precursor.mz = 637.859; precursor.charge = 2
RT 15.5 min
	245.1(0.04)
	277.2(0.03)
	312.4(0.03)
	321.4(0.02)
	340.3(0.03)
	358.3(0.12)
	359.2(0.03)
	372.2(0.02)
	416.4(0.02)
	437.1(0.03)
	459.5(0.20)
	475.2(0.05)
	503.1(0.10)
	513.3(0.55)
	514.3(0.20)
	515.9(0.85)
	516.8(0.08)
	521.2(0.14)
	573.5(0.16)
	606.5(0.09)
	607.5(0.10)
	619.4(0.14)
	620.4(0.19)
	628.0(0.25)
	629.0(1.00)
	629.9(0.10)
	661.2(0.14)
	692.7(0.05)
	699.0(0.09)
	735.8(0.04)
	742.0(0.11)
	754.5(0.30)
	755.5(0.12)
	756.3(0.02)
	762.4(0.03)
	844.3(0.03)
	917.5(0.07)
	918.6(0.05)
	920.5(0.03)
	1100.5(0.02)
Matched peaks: 416.4 [y3+]; 513.3 [y4+]; 321.4 [y5++]; 754.5 [y6+]; 917.5 [y7+]; 459.5 [y7++]; 515.9 [y8++]; 573.5 [y9++]; 245.1 [b2+]; 358.3 [b3+]; 521.2 [b4+]; 762.4 [b6+]; 1100.5 [b9+]; 503.1 [b4-H2O+]; 629.0 [precursor-H2O++]; 359.2 [b3+ isotope]; 514.3 [y4+ isotope]; 755.5 [y6+ isotope]; 918.6 [y7+ isotope]
Interpretation: EDLYIKPIQR - low; or EDLYLKPIQR - low

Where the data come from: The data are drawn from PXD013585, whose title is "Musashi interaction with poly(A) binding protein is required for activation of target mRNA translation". The origin of the sample is Xenopus laevis. Sample details: material: oocytes; extract: glutathione pull-down, in-gel tryptic digest. Digest: trypsin. Data were collected on LTQ Orbitrap Velos. Fragment tolerance: 0.5 m/z.